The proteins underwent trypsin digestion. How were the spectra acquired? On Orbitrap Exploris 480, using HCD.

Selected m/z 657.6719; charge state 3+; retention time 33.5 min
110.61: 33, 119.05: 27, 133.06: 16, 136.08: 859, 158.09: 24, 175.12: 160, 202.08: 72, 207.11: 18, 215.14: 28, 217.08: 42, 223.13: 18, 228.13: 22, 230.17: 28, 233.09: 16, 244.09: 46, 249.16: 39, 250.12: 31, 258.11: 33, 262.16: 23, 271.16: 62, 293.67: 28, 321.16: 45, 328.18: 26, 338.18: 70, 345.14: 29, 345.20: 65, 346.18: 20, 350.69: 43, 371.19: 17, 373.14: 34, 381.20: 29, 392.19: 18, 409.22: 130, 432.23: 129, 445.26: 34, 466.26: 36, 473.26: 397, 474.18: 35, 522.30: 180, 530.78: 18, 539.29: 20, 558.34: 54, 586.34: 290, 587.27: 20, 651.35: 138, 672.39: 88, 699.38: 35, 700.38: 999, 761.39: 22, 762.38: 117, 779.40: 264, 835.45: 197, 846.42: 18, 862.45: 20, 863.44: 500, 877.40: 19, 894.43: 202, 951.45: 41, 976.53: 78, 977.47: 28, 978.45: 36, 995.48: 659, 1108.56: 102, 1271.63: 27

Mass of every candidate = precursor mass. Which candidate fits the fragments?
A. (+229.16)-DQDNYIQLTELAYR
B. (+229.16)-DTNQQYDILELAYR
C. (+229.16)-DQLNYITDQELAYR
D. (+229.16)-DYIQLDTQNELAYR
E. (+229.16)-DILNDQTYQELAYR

Answer: C ((+229.16)-DQLNYITDQELAYR).

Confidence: 99%
Peaks accounted for:
mz,ion
136.08,immonium Y
158.09,y1-NH3+
175.12,y1+
215.14,internal-IT
217.08,internal-TD
228.13,internal-LN
230.17,whole tag
244.09,internal-DQ
258.11,internal-QE
321.16,y2-NH3+
338.18,y2+
345.14,internal-TDQ
345.20,b1+
371.19,internal-QEL
373.14,internal-DQE
381.20,y6-H2O++
392.19,y3-NH3+
409.22,y3+
445.26,a2+
473.26,b2+
474.18,internal-TDQE
522.30,y4+
558.34,a3+
586.34,b3+
651.35,y5+
672.39,a4+
700.38,b4+
761.39,y6-H2O+
762.38,y6-NH3+
779.40,y6+
835.45,a5+
846.42,b5-NH3+
863.44,b5+
877.40,y7-NH3+
894.43,y7+
976.53,b6+
977.47,y8-H2O+
978.45,y8-NH3+
995.48,y8+
1108.56,y9+
1271.63,y10+